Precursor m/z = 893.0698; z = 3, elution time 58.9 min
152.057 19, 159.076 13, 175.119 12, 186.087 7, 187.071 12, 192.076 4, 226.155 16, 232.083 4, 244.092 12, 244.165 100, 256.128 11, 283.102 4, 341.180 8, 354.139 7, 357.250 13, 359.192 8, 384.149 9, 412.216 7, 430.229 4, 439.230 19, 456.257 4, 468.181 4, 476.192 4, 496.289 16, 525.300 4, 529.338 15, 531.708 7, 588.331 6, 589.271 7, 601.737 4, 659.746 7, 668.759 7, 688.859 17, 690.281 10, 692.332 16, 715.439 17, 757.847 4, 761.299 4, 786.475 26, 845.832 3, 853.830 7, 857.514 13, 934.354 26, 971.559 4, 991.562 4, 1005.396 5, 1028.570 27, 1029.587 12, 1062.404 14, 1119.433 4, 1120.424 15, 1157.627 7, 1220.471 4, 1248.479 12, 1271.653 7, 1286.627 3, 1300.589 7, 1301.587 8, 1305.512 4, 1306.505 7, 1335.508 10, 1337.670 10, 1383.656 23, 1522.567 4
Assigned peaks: 244.165: y2; 357.250: y3; 529.338: y5; 715.439: y7; 786.475: y8; 857.514: y9; 971.559: y10; 1028.570: y11; 1271.653: y13; 187.071: b2; 589.271: b6; 1005.396: b10; 1120.424: b11; 1248.479: b12; 1305.512: b13; 761.299: b15++; 853.830: b17++; 226.155: y2-H2O; 1301.587: y26-H2O++; 159.076: a2; 256.128: a3; 186.087: int(QG); 244.092: int(DQ); 359.192: int(ASVT)
Top candidate: GEPPHAGDDEDQGTDQGNAASVTAIPK
How sure: 99%
Other candidates: none in contention
Mods: none | Elemental formula: C109H169N33O46 | Monoisotopic mass: 2676.1899 Da | Precursor error: -0.9 ppm | Cleavages seen: 16 of 26 | Protein's organism: Ruegeria pomeroyi | Order not shown by the fragments: G1-E2, P3-A6, G7-E10, S21-V22, T23-A24, P26-K27

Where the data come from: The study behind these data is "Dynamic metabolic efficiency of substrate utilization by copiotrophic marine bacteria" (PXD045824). Species in the dataset: Alteromonas macleodii and Ruegeria pomeroyi DSS-3. Sample details: strain: DSS-3; material: cells; medium: glucose + acetate. The enzyme used for digestion was trypsin. The instrument in this experiment was Orbitrap Fusion.